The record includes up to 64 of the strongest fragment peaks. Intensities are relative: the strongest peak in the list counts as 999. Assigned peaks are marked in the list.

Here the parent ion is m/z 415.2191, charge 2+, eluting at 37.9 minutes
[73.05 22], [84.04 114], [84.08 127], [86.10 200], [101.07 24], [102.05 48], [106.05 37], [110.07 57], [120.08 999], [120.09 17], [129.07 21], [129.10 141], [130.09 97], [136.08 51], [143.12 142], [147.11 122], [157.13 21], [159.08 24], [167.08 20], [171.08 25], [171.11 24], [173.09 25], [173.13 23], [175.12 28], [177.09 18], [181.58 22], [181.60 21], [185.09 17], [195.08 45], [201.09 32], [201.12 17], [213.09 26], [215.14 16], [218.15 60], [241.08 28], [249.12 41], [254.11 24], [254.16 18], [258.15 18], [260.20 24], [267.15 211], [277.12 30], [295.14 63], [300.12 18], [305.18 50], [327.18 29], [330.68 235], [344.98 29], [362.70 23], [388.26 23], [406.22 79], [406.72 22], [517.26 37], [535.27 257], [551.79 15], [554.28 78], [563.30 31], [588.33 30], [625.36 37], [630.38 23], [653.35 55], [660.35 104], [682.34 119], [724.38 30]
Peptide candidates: unassigned
Neutral mass: 828.424 Da

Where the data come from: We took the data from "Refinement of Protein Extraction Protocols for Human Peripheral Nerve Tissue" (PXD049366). Organism(s): Homo sapiens. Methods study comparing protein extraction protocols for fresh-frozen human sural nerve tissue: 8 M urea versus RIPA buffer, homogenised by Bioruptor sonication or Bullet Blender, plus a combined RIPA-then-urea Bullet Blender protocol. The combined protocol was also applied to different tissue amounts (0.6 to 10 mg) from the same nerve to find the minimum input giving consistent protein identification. Proteins were cut into peptides with trypsin. Spectra were acquired by HCD fragmentation; the instrument was Orbitrap Eclipse.